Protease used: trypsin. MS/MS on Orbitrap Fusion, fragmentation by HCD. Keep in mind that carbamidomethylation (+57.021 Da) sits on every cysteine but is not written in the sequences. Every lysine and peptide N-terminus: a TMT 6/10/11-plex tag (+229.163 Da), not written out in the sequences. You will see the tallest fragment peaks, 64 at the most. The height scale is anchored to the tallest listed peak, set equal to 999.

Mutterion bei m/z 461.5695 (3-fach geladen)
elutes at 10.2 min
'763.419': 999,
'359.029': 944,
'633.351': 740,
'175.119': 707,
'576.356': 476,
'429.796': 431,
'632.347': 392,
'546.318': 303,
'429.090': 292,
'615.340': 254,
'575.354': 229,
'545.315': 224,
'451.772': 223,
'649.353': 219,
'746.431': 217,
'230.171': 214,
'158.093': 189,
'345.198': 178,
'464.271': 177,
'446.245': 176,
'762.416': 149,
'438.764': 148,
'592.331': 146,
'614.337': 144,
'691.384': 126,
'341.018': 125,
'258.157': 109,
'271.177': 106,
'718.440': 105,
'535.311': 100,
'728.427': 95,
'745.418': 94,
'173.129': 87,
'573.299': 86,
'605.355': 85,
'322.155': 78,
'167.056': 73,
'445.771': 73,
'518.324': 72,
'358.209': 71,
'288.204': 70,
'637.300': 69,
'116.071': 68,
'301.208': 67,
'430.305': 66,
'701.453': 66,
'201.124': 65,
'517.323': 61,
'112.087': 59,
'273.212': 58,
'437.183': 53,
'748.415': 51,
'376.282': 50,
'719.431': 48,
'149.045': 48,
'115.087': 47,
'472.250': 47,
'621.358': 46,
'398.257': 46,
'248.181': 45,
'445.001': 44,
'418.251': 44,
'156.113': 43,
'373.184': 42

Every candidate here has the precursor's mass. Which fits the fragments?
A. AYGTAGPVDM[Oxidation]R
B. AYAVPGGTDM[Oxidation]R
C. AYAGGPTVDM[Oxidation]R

Candidate C, AYAGGPTVDM[Oxidation]R. Ion types: b and y; matched: 5 for A, 6 for B and 9 for C.

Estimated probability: 0.99
Interpreted peaks:
112.087,R-NH3 immonium
158.093,y1-NH3
175.119,y1
230.171,cleaved tag
258.157,y2-CH4SO
273.212,a1
301.208,b1
322.155,y2
373.184,y3-CH4SO
437.183,y3
464.271,b2
472.250,y4-CH4SO
535.311,b3
573.299,y5-CH4SO
592.331,b4
621.358,a5
637.300,y5
649.353,b5